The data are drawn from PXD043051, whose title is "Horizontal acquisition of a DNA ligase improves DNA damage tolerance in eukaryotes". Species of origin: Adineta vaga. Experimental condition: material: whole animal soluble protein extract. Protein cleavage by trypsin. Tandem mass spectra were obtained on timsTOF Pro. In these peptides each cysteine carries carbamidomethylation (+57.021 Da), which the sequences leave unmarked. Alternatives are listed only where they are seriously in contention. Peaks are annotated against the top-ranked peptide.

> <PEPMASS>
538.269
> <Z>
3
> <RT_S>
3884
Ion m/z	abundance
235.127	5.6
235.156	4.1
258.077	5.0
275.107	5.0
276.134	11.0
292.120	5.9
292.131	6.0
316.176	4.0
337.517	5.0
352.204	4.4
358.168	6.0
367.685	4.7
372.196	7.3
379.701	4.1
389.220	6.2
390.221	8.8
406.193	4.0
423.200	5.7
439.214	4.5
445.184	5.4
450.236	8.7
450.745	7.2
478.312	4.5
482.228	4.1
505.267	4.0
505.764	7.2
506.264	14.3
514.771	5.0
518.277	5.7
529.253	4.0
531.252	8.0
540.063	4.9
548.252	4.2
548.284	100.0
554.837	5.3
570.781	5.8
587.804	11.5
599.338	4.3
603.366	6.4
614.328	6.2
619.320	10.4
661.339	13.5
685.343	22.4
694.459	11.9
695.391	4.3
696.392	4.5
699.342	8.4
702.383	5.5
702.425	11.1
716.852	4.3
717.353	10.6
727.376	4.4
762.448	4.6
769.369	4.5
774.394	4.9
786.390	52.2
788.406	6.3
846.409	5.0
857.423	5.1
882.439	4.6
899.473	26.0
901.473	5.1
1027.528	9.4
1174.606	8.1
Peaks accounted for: 276.13 is QF internal; 292.13 is b2; 389.22 is FQL internal; 423.20 is QFF internal; 450.24 is y7^2; 505.27 is y8-H2O^2; 531.25 is y4-NH3; 548.28 is y4; 587.80 is y9^2; 661.34 is y10^2; 685.34 is y5; 716.85 is y11-NH3^2; 769.37 is y6-NH3; 786.39 is y6; 899.47 is y7; 1027.53 is y8; 1174.61 is y9
Peptide: YQFFQLTHPFER
How sure: 0.99
PTMs: none
Molecular formula: C78H105N19O19
Monoisotopic mass: 1611.7834 Da
Intensity explained: 52%
Order not fixed by the main ion series: Y1-Q2, P9-R12